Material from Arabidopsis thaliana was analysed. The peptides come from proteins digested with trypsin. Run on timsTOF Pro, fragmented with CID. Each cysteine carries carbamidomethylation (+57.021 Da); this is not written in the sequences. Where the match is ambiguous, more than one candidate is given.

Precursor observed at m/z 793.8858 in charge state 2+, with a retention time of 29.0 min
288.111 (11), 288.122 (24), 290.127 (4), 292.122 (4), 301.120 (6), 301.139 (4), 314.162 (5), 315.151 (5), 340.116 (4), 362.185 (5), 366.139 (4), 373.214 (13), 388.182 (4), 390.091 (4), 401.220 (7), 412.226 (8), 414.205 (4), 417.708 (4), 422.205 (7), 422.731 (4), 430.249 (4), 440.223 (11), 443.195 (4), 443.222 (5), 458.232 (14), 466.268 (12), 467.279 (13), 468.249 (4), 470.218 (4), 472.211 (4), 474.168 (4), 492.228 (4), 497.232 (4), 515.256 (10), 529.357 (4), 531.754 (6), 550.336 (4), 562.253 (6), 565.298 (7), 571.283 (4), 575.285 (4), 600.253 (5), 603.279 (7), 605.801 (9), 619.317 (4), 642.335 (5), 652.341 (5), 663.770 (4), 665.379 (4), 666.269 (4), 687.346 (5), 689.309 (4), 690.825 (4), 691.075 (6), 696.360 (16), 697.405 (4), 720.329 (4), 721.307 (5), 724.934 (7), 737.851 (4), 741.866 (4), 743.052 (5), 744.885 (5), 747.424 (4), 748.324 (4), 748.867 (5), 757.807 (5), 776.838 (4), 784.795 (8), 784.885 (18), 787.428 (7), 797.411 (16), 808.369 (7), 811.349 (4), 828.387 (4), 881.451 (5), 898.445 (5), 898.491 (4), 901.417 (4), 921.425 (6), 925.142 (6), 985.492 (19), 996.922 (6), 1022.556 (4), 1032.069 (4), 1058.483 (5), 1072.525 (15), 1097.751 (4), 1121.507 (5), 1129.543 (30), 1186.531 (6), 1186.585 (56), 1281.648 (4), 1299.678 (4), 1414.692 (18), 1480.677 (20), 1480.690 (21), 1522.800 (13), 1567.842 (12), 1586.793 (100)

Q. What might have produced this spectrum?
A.
1) TADLGGSSTTTEFTKA (secure, 99%)

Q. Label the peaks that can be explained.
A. 288.12 = b3; 440.22 = b5-H2O; 458.23 = b5; 466.27 = y4; 497.23 = b6-H2O; 515.26 = b6; 689.31 = b8; 696.36 = y6; 784.89 = precursor-H2O²⁺; 797.41 = y7; 898.45 = y8; 985.49 = y9; 1072.53 = y10; 1121.51 = b12; 1129.54 = y11; 1186.59 = y12; 1281.65 = y13-H2O; 1299.68 = y13; 1414.69 = y14; 1480.68 = b15-NH3